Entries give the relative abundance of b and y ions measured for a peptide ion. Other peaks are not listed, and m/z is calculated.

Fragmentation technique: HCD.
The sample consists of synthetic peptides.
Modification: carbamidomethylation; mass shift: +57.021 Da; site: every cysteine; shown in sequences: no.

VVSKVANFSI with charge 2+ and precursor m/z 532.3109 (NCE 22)
Ion at 132.102, int. 44 "y1"
Ion at 199.144, int. 87 "b2"
Ion at 219.134, int. 64 "y2"
Ion at 286.176, int. 4 "b3"
Ion at 349.713, int. 2 "b7++"
Ion at 366.202, int. 11 "y3"
Ion at 414.271, int. 2 "b4"
Ion at 423.248, int. 26 "b8++"
Ion at 466.764, int. 55 "b9++"
Ion at 480.245, int. 10 "y4"
Ion at 482.777, int. 3 "y9++"
Ion at 513.340, int. 6 "b5"
Ion at 551.282, int. 3 "y5"
Ion at 584.377, int. 19 "b6"
Ion at 650.351, int. 2 "y6"
Ion at 698.420, int. 16 "b7"
Ion at 778.446, int. 4 "y7"
Ion at 845.488, int. 38 "b8"
Ion at 865.478, int. 100 "y8"
Ion at 932.520, int. 25 "b9"
Ion at 964.546, int. 7 "y9"

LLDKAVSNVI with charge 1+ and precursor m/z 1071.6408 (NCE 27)
Ion at 227.175, int. 5 "b2"
Ion at 342.202, int. 5 "b3"
Ion at 470.297, int. 20 "b4"
Ion at 541.334, int. 50 "b5"
Ion at 640.403, int. 93 "b6"
Ion at 727.435, int. 28 "b7"
Ion at 730.446, int. 13 "y7"
Ion at 841.478, int. 24 "b8"
Ion at 845.473, int. 10 "y8"
Ion at 940.546, int. 100 "b9"
Ion at 958.557, int. 6 "y9"

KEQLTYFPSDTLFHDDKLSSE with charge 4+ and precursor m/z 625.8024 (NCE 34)
Ion at 148.060, int. 100 "y1"
Ion at 235.092, int. 12 "y2"
Ion at 258.145, int. 10 "b2"
Ion at 300.671, int. 4 "b5++"
Ion at 322.124, int. 8 "y3"
Ion at 386.203, int. 6 "b3"
Ion at 465.712, int. 8 "y8++"
Ion at 499.287, int. 8 "b4"
Ion at 504.263, int. 4 "b8++"
Ion at 530.914, int. 43 "y14+++"
Ion at 539.246, int. 8 "y9++"
Ion at 563.304, int. 6 "y5"
Ion at 579.937, int. 4 "y15+++"
Ion at 600.335, int. 24 "b5"
Ion at 608.293, int. 6 "b15+++"
Ion at 646.312, int. 8 "y11++"
Ion at 703.825, int. 6 "y12++"
Ion at 747.341, int. 26 "y13++"
Ion at 763.398, int. 53 "b6"
Ion at 793.357, int. 12 "y7"
Ion at 795.868, int. 61 "y14++"
Ion at 910.467, int. 10 "b7"
Ion at 930.416, int. 14 "y8"
Ion at 1007.520, int. 18 "b8"
Ion at 1077.485, int. 8 "y9"

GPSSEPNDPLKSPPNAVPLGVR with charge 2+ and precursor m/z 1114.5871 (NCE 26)
Ion at 175.119, int. 6 "y1"
Ion at 331.209, int. 4 "y3"
Ion at 458.188, int. 11 "b5"
Ion at 541.346, int. 33 "y5"
Ion at 640.414, int. 5 "y6"
Ion at 669.284, int. 7 "b7"
Ion at 722.935, int. 10 "y14++"
Ion at 784.311, int. 61 "b8"
Ion at 885.997, int. 100 "y17++"
Ion at 950.518, int. 6 "y18++"
Ion at 994.034, int. 12 "y19++"
Ion at 994.448, int. 4 "b10"
Ion at 1019.600, int. 69 "y10"
Ion at 1037.550, int. 29 "y20++"
Ion at 1106.632, int. 38 "y11"
Ion at 1122.543, int. 22 "b11"
Ion at 1209.575, int. 37 "b12"
Ion at 1234.727, int. 10 "y12"
Ion at 1444.863, int. 91 "y14"
Ion at 1559.890, int. 9 "y15"
Ion at 1687.829, int. 25 "b17"
Ion at 1770.986, int. 8 "y17"

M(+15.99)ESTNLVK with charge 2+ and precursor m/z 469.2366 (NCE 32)
Ion at 147.113, int. 100 "y1"
Ion at 246.181, int. 45 "y2"
Ion at 277.085, int. 27 "b2"
Ion at 359.265, int. 15 "y3"
Ion at 364.117, int. 8 "b3"
Ion at 473.308, int. 22 "y4"
Ion at 574.356, int. 30 "y5"
Ion at 579.208, int. 4 "b5"
Ion at 661.388, int. 79 "y6"
Ion at 692.292, int. 12 "b6"
Ion at 790.430, int. 29 "y7"

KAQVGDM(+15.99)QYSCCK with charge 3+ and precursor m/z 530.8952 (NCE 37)
Ion at 147.113, int. 9 "y1"
Ion at 200.139, int. 13 "b2"
Ion at 277.607, int. 2 "y4++"
Ion at 300.161, int. 3 "b6++"
Ion at 307.143, int. 58 "y2"
Ion at 328.198, int. 16 "b3"
Ion at 359.138, int. 3 "y5++"
Ion at 373.679, int. 6 "b7++"
Ion at 427.266, int. 23 "b4"
Ion at 467.174, int. 35 "y3"
Ion at 484.288, int. 8 "b5"
Ion at 496.685, int. 1 "y7++"
Ion at 519.240, int. 1 "b9++"
Ion at 554.206, int. 100 "y4"
Ion at 599.315, int. 63 "b6"
Ion at 717.269, int. 45 "y5"
Ion at 746.350, int. 11 "b7"
Ion at 845.328, int. 7 "y6"
Ion at 874.409, int. 10 "b8"

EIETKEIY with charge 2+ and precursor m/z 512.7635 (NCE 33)
Ion at 182.081, int. 100 "y1"
Ion at 243.134, int. 12 "b2"
Ion at 295.165, int. 5 "y2"
Ion at 372.177, int. 1 "b3"
Ion at 424.208, int. 2 "y3"
Ion at 473.224, int. 1 "b4"
Ion at 552.303, int. 11 "y4"
Ion at 601.319, int. 22 "b5"
Ion at 653.350, int. 13 "y5"
Ion at 730.362, int. 8 "b6"
Ion at 782.393, int. 14 "y6"
Ion at 843.446, int. 3 "b7"

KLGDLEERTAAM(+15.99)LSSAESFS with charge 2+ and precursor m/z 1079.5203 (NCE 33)
Ion at 242.186, int. 28 "b2"
Ion at 253.118, int. 52 "y2"
Ion at 299.208, int. 11 "b3"
Ion at 340.150, int. 11 "y3"
Ion at 414.235, int. 68 "b4"
Ion at 469.193, int. 9 "y4"
Ion at 527.319, int. 20 "b5"
Ion at 540.230, int. 6 "y5"
Ion at 592.817, int. 23 "b11++"
Ion at 627.262, int. 8 "y6"
Ion at 656.361, int. 25 "b6"
Ion at 666.335, int. 92 "b12++"
Ion at 722.877, int. 66 "b13++"
Ion at 766.393, int. 65 "b14++"
Ion at 785.404, int. 12 "b7"
Ion at 809.909, int. 54 "b15++"
Ion at 845.427, int. 54 "b16++"
Ion at 909.949, int. 100 "b17++"
Ion at 941.505, int. 23 "b8"
Ion at 953.465, int. 58 "b18++"
Ion at 1026.999, int. 26 "b19++"
Ion at 1042.553, int. 12 "b9"
Ion at 1113.590, int. 34 "b10"
Ion at 1184.627, int. 45 "b11"
Ion at 1331.662, int. 12 "b12"
Ion at 1444.746, int. 9 "b13"

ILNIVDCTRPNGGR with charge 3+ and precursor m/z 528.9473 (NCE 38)
Ion at 175.119, int. 18 "y1"
Ion at 227.175, int. 24 "b2"
Ion at 232.140, int. 1 "y2"
Ion at 289.162, int. 4 "y3"
Ion at 328.683, int. 2 "y6++"
Ion at 341.218, int. 17 "b3"
Ion at 379.207, int. 4 "y7++"
Ion at 403.205, int. 1 "y4"
Ion at 459.222, int. 75 "y8++"
Ion at 500.258, int. 30 "y5"
Ion at 516.736, int. 25 "y9++"
Ion at 566.270, int. 65 "y10++"
Ion at 622.812, int. 31 "y11++"
Ion at 679.833, int. 100 "y12++"
Ion at 736.375, int. 32 "y13++"

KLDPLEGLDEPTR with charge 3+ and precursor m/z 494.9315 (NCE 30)
Ion at 175.119, int. 11 "y1"
Ion at 187.113, int. 9 "y3++"
Ion at 242.186, int. 2 "b2"
Ion at 276.167, int. 5 "y2"
Ion at 284.179, int. 2 "b5++"
Ion at 309.148, int. 2 "y5++"
Ion at 348.700, int. 5 "b6++"
Ion at 357.213, int. 19 "b3"
Ion at 365.690, int. 1 "y6++"
Ion at 373.219, int. 78 "y3"
Ion at 377.211, int. 4 "b7++"
Ion at 454.266, int. 20 "b4"
Ion at 502.262, int. 46 "y4"
Ion at 563.791, int. 1 "y10++"
Ion at 567.350, int. 32 "b5"
Ion at 617.289, int. 100 "y5"
Ion at 696.393, int. 13 "b6"
Ion at 730.373, int. 6 "y6"
Ion at 753.414, int. 52 "b7"
Ion at 787.394, int. 27 "y7"
Ion at 866.498, int. 6 "b8"
Ion at 916.437, int. 9 "y8"
Ion at 981.525, int. 8 "b9"

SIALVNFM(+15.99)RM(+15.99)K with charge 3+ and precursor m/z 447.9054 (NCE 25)
Ion at 201.123, int. 12 "b2"
Ion at 272.160, int. 2 "b3"
Ion at 429.702, int. 3 "y6++"
Ion at 479.236, int. 10 "y7++"
Ion at 535.778, int. 11 "y8++"
Ion at 571.296, int. 100 "y9++"
Ion at 627.839, int. 1 "y10++"
Ion at 744.353, int. 1 "y5"
Ion at 858.396, int. 3 "y6"

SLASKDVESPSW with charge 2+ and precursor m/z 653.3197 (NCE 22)
Ion at 201.123, int. 33 "b2"
Ion at 205.097, int. 51 "y1"
Ion at 272.160, int. 11 "b3"
Ion at 292.129, int. 12 "y2"
Ion at 359.193, int. 4 "b4"
Ion at 389.182, int. 100 "y3"
Ion at 459.232, int. 3 "b9++"
Ion at 476.214, int. 45 "y4"
Ion at 487.287, int. 3 "b5"
Ion at 507.759, int. 6 "b10++"
Ion at 551.275, int. 8 "b11++"
Ion at 553.262, int. 7 "y10++"
Ion at 602.314, int. 4 "b6"
Ion at 605.257, int. 6 "y5"
Ion at 701.383, int. 14 "b7"
Ion at 704.325, int. 1 "y6"
Ion at 819.352, int. 2 "y7"
Ion at 830.425, int. 37 "b8"
Ion at 917.457, int. 53 "b9"
Ion at 947.447, int. 4 "y8"
Ion at 1014.510, int. 2 "b10"
Ion at 1034.479, int. 12 "y9"
Ion at 1101.542, int. 29 "b11"
Ion at 1105.516, int. 26 "y10"

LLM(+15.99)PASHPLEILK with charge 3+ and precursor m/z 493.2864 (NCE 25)
Ion at 147.113, int. 5 "y1"
Ion at 227.175, int. 18 "b2"
Ion at 260.197, int. 2 "y2"
Ion at 356.734, int. 8 "y6++"
Ion at 373.281, int. 2 "y3"
Ion at 374.211, int. 9 "b3"
Ion at 383.699, int. 2 "b7++"
Ion at 468.779, int. 3 "y8++"
Ion at 502.324, int. 1 "y4"
Ion at 504.298, int. 5 "y9++"
Ion at 552.824, int. 100 "y10++"
Ion at 609.831, int. 1 "b11++"
Ion at 626.342, int. 98 "y11++"
Ion at 629.333, int. 1 "b6"
Ion at 682.884, int. 14 "y12++"
Ion at 712.460, int. 12 "y6"
Ion at 849.519, int. 3 "y7"
Ion at 936.551, int. 5 "y8"
Ion at 1007.588, int. 2 "y9"
Ion at 1104.641, int. 5 "y10"
Ion at 1105.571, int. 3 "b10"

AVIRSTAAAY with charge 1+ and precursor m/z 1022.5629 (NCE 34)
Ion at 171.113, int. 52 "b2"
Ion at 182.081, int. 9 "y1"
Ion at 253.118, int. 9 "y2"
Ion at 284.197, int. 29 "b3"
Ion at 324.155, int. 4 "y3"
Ion at 440.298, int. 100 "b4"
Ion at 527.330, int. 23 "b5"
Ion at 628.378, int. 14 "b6"
Ion at 699.415, int. 18 "b7"
Ion at 739.373, int. 21 "y7"
Ion at 770.452, int. 29 "b8"
Ion at 841.489, int. 48 "b9"
Ion at 852.457, int. 12 "y8"
Ion at 951.526, int. 3 "y9"